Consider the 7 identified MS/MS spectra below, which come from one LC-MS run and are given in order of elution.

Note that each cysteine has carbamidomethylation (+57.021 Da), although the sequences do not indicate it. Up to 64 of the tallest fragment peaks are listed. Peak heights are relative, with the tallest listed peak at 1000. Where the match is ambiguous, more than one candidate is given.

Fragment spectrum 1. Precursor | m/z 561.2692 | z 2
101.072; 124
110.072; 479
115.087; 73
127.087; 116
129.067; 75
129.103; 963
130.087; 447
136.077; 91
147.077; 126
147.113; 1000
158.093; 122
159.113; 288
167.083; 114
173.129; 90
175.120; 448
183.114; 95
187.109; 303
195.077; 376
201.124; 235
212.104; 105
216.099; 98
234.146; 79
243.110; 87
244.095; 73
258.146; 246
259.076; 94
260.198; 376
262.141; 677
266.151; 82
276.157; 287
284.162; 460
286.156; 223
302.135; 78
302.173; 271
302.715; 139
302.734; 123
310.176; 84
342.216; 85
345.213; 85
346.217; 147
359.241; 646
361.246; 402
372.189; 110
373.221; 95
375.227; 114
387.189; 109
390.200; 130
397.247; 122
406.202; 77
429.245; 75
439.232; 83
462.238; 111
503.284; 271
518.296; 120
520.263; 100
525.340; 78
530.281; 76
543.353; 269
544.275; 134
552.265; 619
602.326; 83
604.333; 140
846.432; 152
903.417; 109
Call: QM[Oxidation]NQTLQDK 99%
Calculated monoisotopic mass: 1120.5183 Da
From protein: Golgin subfamily B member 1 (GOLGB1, Q14789)
Precursor neutral mass: 1120.524 Da
Annotated peaks:
101.072; 124 a1
110.072; 479 unassigned
115.087; 73 unassigned
127.087; 116 unassigned
129.067; 75 unassigned
129.103; 963 y1-H2O
130.087; 447 y1-NH3
136.077; 91 unassigned
147.077; 126 unassigned
147.113; 1000 y1
158.093; 122 unassigned
159.113; 288 unassigned
167.083; 114 unassigned
173.129; 90 unassigned
175.120; 448 unassigned
183.114; 95 unassigned
187.109; 303 unassigned
195.077; 376 unassigned
201.124; 235 unassigned
212.104; 105 b2-CH4SO
216.099; 98 unassigned
234.146; 79 unassigned
243.110; 87 unassigned
244.095; 73 unassigned
258.146; 246 unassigned
259.076; 94 b2-NH3
260.198; 376 unassigned
262.141; 677 y2
266.151; 82 unassigned
276.157; 287 unassigned
284.162; 460 unassigned
286.156; 223 unassigned
302.135; 78 unassigned
302.173; 271 unassigned
302.715; 139 unassigned
302.734; 123 unassigned
310.176; 84 unassigned
342.216; 85 unassigned
345.213; 85 unassigned
346.217; 147 unassigned
359.241; 646 unassigned
361.246; 402 unassigned
372.189; 110 y3-H2O
373.221; 95 unassigned
375.227; 114 unassigned
387.189; 109 unassigned
390.200; 130 y3
397.247; 122 unassigned
406.202; 77 unassigned
429.245; 75 unassigned
439.232; 83 unassigned
462.238; 111 unassigned
503.284; 271 y4
518.296; 120 unassigned
520.263; 100 unassigned
525.340; 78 unassigned
530.281; 76 unassigned
543.353; 269 unassigned
544.275; 134 unassigned
552.265; 619 precursor-H2O^2
602.326; 83 unassigned
604.333; 140 y5
846.432; 152 y7
903.417; 109 unassigned

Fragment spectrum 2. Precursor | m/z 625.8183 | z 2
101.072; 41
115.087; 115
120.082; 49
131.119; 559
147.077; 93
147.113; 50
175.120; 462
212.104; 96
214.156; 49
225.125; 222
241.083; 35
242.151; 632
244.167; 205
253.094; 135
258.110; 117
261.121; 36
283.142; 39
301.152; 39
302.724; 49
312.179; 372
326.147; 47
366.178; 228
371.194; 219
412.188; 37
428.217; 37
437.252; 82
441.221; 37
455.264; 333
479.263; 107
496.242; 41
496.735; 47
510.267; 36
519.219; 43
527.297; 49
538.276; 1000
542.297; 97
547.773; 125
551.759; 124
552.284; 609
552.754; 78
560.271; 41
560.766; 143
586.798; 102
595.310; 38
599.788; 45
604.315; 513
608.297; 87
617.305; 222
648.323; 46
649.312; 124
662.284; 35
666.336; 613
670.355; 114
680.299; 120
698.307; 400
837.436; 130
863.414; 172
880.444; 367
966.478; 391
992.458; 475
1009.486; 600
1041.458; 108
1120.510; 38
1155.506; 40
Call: LQEGR[Deamidated]QPEHR 99%
Calculated monoisotopic mass: 1249.6163 Da
From protein: Periplakin (PPL, O60437)
Precursor neutral mass: 1249.622 Da
Annotated peaks:
101.072; 41 imm Q
115.087; 115 unassigned
120.082; 49 unassigned
131.119; 559 unassigned
147.077; 93 unassigned
147.113; 50 unassigned
175.120; 462 y1
212.104; 96 unassigned
214.156; 49 a2
225.125; 222 b2-NH3
241.083; 35 unassigned
242.151; 632 b2
244.167; 205 unassigned
253.094; 135 unassigned
258.110; 117 int. QE
261.121; 36 unassigned
283.142; 39 unassigned
301.152; 39 unassigned
302.724; 49 unassigned
312.179; 372 y2
326.147; 47 unassigned
366.178; 228 unassigned
371.194; 219 b3
412.188; 37 unassigned
428.217; 37 b4
437.252; 82 unassigned
441.221; 37 y3
455.264; 333 unassigned
479.263; 107 unassigned
496.242; 41 y8-H2O^2
496.735; 47 y8-NH3^2
510.267; 36 unassigned
519.219; 43 unassigned
527.297; 49 unassigned
538.276; 1000 y4
542.297; 97 unassigned
547.773; 125 unassigned
551.759; 124 unassigned
552.284; 609 unassigned
552.754; 78 unassigned
560.271; 41 y9-H2O^2
560.766; 143 y9-NH3^2
586.798; 102 unassigned
595.310; 38 unassigned
599.788; 45 unassigned
604.315; 513 unassigned
608.297; 87 unassigned
617.305; 222 precursor-NH3^2
648.323; 46 y5-H2O
649.312; 124 y5-NH3
662.284; 35 unassigned
666.336; 613 y5
670.355; 114 unassigned
680.299; 120 unassigned
698.307; 400 unassigned
837.436; 130 unassigned
863.414; 172 y7-NH3
880.444; 367 y7
966.478; 391 unassigned
992.458; 475 y8-NH3
1009.486; 600 y8
1041.458; 108 unassigned
1120.510; 38 y9-NH3
1155.506; 40 unassigned

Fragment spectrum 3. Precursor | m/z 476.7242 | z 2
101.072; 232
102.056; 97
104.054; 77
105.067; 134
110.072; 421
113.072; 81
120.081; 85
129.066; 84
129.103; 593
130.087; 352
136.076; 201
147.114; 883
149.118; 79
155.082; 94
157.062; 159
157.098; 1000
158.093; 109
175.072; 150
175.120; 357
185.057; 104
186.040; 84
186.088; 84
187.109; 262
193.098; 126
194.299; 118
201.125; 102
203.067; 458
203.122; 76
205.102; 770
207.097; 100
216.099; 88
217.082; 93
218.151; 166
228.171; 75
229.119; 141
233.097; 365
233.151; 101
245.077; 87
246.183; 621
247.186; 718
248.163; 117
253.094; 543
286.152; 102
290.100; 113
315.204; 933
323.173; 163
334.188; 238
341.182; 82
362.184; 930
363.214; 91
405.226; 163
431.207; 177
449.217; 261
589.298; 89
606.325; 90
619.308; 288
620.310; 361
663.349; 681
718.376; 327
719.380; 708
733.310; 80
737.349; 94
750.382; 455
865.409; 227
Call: SN[Deamidated]SGQYPAK 99%
Calculated monoisotopic mass: 951.4298 Da
From protein: Ly6/PLAUR domain-containing protein 3 (LYPD3, O95274)
Precursor neutral mass: 951.434 Da
Annotated peaks:
101.072; 232 imm Q
102.056; 97 unassigned
104.054; 77 unassigned
105.067; 134 unassigned
110.072; 421 unassigned
113.072; 81 unassigned
120.081; 85 unassigned
129.066; 84 unassigned
129.103; 593 y1-H2O
130.087; 352 y1-NH3
136.076; 201 imm Y
147.114; 883 y1
149.118; 79 unassigned
155.082; 94 unassigned
157.062; 159 unassigned
157.098; 1000 unassigned
158.093; 109 unassigned
175.072; 150 a2
175.120; 357 unassigned
185.057; 104 b2-H2O
186.040; 84 b2-NH3
186.088; 84 unassigned
187.109; 262 unassigned
193.098; 126 unassigned
194.299; 118 unassigned
201.125; 102 y2-NH3
203.067; 458 b2
203.122; 76 unassigned
205.102; 770 unassigned
207.097; 100 unassigned
216.099; 88 unassigned
217.082; 93 unassigned
218.151; 166 y2
228.171; 75 unassigned
229.119; 141 unassigned
233.097; 365 unassigned
233.151; 101 unassigned
245.077; 87 unassigned
246.183; 621 unassigned
247.186; 718 unassigned
248.163; 117 unassigned
253.094; 543 unassigned
286.152; 102 unassigned
290.100; 113 b3
315.204; 933 y3
323.173; 163 unassigned
334.188; 238 unassigned
341.182; 82 unassigned
362.184; 930 unassigned
363.214; 91 unassigned
405.226; 163 unassigned
431.207; 177 unassigned
449.217; 261 unassigned
589.298; 89 y5-NH3
606.325; 90 y5
619.308; 288 unassigned
620.310; 361 unassigned
663.349; 681 y6
718.376; 327 unassigned
719.380; 708 unassigned
733.310; 80 unassigned
737.349; 94 unassigned
750.382; 455 y7
865.409; 227 y8

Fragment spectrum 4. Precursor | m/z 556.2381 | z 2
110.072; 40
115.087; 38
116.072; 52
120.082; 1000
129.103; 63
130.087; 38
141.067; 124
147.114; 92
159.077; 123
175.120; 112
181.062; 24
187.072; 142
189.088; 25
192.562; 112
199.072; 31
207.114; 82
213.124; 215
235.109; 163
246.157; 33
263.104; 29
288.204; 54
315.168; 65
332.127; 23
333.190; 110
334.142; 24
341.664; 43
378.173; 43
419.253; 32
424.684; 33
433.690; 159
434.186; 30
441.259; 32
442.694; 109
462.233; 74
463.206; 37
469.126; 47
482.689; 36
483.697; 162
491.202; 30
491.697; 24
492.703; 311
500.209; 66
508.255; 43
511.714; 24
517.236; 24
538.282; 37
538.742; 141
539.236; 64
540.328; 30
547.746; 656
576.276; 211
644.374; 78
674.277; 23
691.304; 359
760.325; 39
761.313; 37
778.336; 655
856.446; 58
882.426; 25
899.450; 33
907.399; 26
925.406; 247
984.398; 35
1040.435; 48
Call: ADFSDNESAR 99%
Calculated monoisotopic mass: 1110.4578 Da
From protein: Protein FAM83A (FAM83A, Q86UY5)
Precursor neutral mass: 1110.462 Da
Annotated peaks:
110.072; 40 unassigned
115.087; 38 unassigned
116.072; 52 unassigned
120.082; 1000 imm F
129.103; 63 unassigned
130.087; 38 unassigned
141.067; 124 unassigned
147.114; 92 unassigned
159.077; 123 a2
175.120; 112 y1
181.062; 24 unassigned
187.072; 142 b2
189.088; 25 unassigned
192.562; 112 unassigned
199.072; 31 unassigned
207.114; 82 int. FS-CO
213.124; 215 unassigned
235.109; 163 int. FS
246.157; 33 y2
263.104; 29 int. DF
288.204; 54 unassigned
315.168; 65 unassigned
332.127; 23 unassigned
333.190; 110 y3
334.142; 24 b3
341.664; 43 unassigned
378.173; 43 unassigned
419.253; 32 unassigned
424.684; 33 unassigned
433.690; 159 unassigned
434.186; 30 unassigned
441.259; 32 unassigned
442.694; 109 unassigned
462.233; 74 y4
463.206; 37 y8^2
469.126; 47 unassigned
482.689; 36 unassigned
483.697; 162 unassigned
491.202; 30 unassigned
491.697; 24 unassigned
492.703; 311 unassigned
500.209; 66 unassigned
508.255; 43 unassigned
511.714; 24 y9-H2O^2
517.236; 24 unassigned
538.282; 37 unassigned
538.742; 141 unassigned
539.236; 64 unassigned
540.328; 30 unassigned
547.746; 656 unassigned
576.276; 211 y5
644.374; 78 unassigned
674.277; 23 y6-NH3
691.304; 359 y6
760.325; 39 y7-H2O
761.313; 37 y7-NH3
778.336; 655 y7
856.446; 58 unassigned
882.426; 25 unassigned
899.450; 33 unassigned
907.399; 26 y8-H2O
925.406; 247 y8
984.398; 35 unassigned
1040.435; 48 y9

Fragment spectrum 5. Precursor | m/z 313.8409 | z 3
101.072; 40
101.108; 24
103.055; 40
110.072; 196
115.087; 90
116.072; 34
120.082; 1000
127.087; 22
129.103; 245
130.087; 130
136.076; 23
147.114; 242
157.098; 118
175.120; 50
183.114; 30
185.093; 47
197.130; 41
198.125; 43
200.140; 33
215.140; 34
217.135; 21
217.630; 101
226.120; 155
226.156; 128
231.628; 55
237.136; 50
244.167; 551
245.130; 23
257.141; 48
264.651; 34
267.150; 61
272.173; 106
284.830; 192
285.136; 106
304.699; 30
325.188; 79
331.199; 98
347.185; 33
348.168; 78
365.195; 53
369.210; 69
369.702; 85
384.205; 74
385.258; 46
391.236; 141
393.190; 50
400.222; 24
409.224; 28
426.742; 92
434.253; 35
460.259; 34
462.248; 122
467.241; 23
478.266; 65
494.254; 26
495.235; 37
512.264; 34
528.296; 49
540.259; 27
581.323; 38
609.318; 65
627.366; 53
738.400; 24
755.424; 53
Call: SPQVHFPK 99%
Calculated monoisotopic mass: 938.4974 Da
From protein: Kallikrein-5 (KLK5, Q9Y337)
Precursor neutral mass: 938.501 Da
Annotated peaks:
101.072; 40 imm Q
101.108; 24 imm K
103.055; 40 unassigned
110.072; 196 imm H
115.087; 90 unassigned
116.072; 34 unassigned
120.082; 1000 imm F
127.087; 22 unassigned
129.103; 245 y1-H2O
130.087; 130 y1-NH3
136.076; 23 unassigned
147.114; 242 y1
157.098; 118 a2
175.120; 50 unassigned
183.114; 30 unassigned
185.093; 47 b2
197.130; 41 unassigned
198.125; 43 int. PQ-CO
200.140; 33 unassigned
215.140; 34 unassigned
217.135; 21 int. FP-CO
217.630; 101 unassigned
226.120; 155 int. PQ
226.156; 128 y2-H2O
231.628; 55 unassigned
237.136; 50 int. VH
244.167; 551 y2
245.130; 23 int. FP
257.141; 48 int. HF-CO
264.651; 34 y4^2
267.150; 61 unassigned
272.173; 106 unassigned
284.830; 192 y7^3
285.136; 106 int. HF
304.699; 30 unassigned
325.188; 79 int. PQV
331.199; 98 unassigned
347.185; 33 unassigned
348.168; 78 unassigned
365.195; 53 int. QVH
369.210; 69 unassigned
369.702; 85 y6-NH3^2
384.205; 74 int. VHF
385.258; 46 unassigned
391.236; 141 y3
393.190; 50 unassigned
400.222; 24 unassigned
409.224; 28 unassigned
426.742; 92 y7^2
434.253; 35 unassigned
460.259; 34 unassigned
462.248; 122 int. PQVH
467.241; 23 unassigned
478.266; 65 unassigned
494.254; 26 unassigned
495.235; 37 unassigned
512.264; 34 int. QVHF
528.296; 49 y4
540.259; 27 unassigned
581.323; 38 unassigned
609.318; 65 int. PQVHF
627.366; 53 y5
738.400; 24 y6-NH3
755.424; 53 y6

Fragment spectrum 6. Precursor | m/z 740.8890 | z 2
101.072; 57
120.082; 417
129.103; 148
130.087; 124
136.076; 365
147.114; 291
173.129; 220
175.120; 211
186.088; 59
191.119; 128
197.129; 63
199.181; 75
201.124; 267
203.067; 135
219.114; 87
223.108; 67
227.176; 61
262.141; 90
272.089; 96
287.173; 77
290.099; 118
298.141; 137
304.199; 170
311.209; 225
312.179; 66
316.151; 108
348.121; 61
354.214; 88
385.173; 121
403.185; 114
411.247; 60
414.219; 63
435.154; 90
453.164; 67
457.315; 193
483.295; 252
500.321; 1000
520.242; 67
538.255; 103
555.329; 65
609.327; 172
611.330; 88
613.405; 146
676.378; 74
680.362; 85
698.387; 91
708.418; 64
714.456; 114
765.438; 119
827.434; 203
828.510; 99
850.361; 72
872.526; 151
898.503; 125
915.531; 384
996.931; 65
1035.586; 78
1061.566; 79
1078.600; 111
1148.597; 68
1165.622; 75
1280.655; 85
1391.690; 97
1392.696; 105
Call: LSDSYSNTLPVR[Deamidated]K 99%
Calculated monoisotopic mass: 1479.7569 Da
From protein: BAR/IMD domain-containing adapter protein 2 (BAIAP2, Q9UQB8)
Precursor neutral mass: 1479.763 Da
Annotated peaks:
101.072; 57 unassigned
120.082; 417 unassigned
129.103; 148 y1-H2O
130.087; 124 y1-NH3
136.076; 365 imm Y
147.114; 291 y1
173.129; 220 a2
175.120; 211 unassigned
186.088; 59 unassigned
191.119; 128 unassigned
197.129; 63 int. PV
199.181; 75 unassigned
201.124; 267 b2
203.067; 135 int. SD
219.114; 87 unassigned
223.108; 67 unassigned
227.176; 61 unassigned
262.141; 90 unassigned
272.089; 96 int. SDS-H2O
287.173; 77 y2-NH3
290.099; 118 int. SDS
298.141; 137 b3-H2O
304.199; 170 y2
311.209; 225 unassigned
312.179; 66 unassigned
316.151; 108 b3
348.121; 61 unassigned
354.214; 88 int. PVR[Deamidated]
385.173; 121 b4-H2O
403.185; 114 b4
411.247; 60 unassigned
414.219; 63 unassigned
435.154; 90 unassigned
453.164; 67 int. SDSY
457.315; 193 unassigned
483.295; 252 y4-NH3
500.321; 1000 y4
520.242; 67 unassigned
538.255; 103 unassigned
555.329; 65 unassigned
609.327; 172 unassigned
611.330; 88 unassigned
613.405; 146 y5
676.378; 74 unassigned
680.362; 85 unassigned
698.387; 91 unassigned
708.418; 64 unassigned
714.456; 114 y6
765.438; 119 unassigned
827.434; 203 unassigned
828.510; 99 unassigned
850.361; 72 b8-H2O
872.526; 151 unassigned
898.503; 125 y8-NH3
915.531; 384 y8
996.931; 65 unassigned
1035.586; 78 unassigned
1061.566; 79 y9-NH3
1078.600; 111 y9
1148.597; 68 y10-NH3
1165.622; 75 y10
1280.655; 85 y11
1391.690; 97 unassigned
1392.696; 105 unassigned

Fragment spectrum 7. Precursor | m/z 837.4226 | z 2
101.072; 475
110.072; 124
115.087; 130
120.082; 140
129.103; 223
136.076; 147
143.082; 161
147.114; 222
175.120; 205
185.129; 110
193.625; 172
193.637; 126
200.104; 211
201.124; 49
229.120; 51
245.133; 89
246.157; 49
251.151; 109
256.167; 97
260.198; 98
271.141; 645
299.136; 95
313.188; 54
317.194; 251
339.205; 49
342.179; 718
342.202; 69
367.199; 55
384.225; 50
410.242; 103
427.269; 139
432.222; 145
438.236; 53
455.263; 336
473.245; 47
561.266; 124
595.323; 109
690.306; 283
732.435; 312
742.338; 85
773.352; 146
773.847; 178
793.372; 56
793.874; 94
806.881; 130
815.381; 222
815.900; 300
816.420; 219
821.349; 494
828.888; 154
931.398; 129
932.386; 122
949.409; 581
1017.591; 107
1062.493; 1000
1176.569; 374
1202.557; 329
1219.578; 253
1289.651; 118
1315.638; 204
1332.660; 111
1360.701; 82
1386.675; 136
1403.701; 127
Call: AAQALR[Deamidated]LQMEEDAAR 99%
Calculated monoisotopic mass: 1672.8203 Da
From protein: Envoplakin (EVPL, Q92817)
Precursor neutral mass: 1672.831 Da
Annotated peaks:
101.072; 475 imm Q
110.072; 124 unassigned
115.087; 130 a2
120.082; 140 unassigned
129.103; 223 unassigned
136.076; 147 unassigned
143.082; 161 b2
147.114; 222 unassigned
175.120; 205 y1
185.129; 110 int. AL
193.625; 172 unassigned
193.637; 126 unassigned
200.104; 211 int. AQ
201.124; 49 unassigned
229.120; 51 unassigned
245.133; 89 unassigned
246.157; 49 y2
251.151; 109 unassigned
256.167; 97 unassigned
260.198; 98 unassigned
271.141; 645 b3
299.136; 95 unassigned
313.188; 54 int. QAL
317.194; 251 y3
339.205; 49 unassigned
342.179; 718 b4
342.202; 69 unassigned
367.199; 55 unassigned
384.225; 50 int. AQAL
410.242; 103 unassigned
427.269; 139 a5
432.222; 145 y4
438.236; 53 b5-NH3
455.263; 336 b5
473.245; 47 unassigned
561.266; 124 y5
595.323; 109 b6-NH3
690.306; 283 y6
732.435; 312 unassigned
742.338; 85 unassigned
773.352; 146 unassigned
773.847; 178 unassigned
793.372; 56 unassigned
793.874; 94 unassigned
806.881; 130 unassigned
815.381; 222 unassigned
815.900; 300 unassigned
816.420; 219 unassigned
821.349; 494 y7
828.888; 154 unassigned
931.398; 129 y8-H2O
932.386; 122 y8-NH3
949.409; 581 y8
1017.591; 107 unassigned
1062.493; 1000 y9
1176.569; 374 unassigned
1202.557; 329 y10-NH3
1219.578; 253 y10
1289.651; 118 unassigned
1315.638; 204 y11-NH3
1332.660; 111 y11
1360.701; 82 unassigned
1386.675; 136 y12-NH3
1403.701; 127 y12

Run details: Sample species: Homo sapiens. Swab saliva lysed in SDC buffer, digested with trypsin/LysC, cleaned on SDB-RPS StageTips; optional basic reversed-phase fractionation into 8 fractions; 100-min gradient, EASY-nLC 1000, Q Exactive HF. Conditions of this sample: material: saliva; clinical group: healthy. Protein digestion was performed with trypsin. The peptide ions were fragmented by HCD.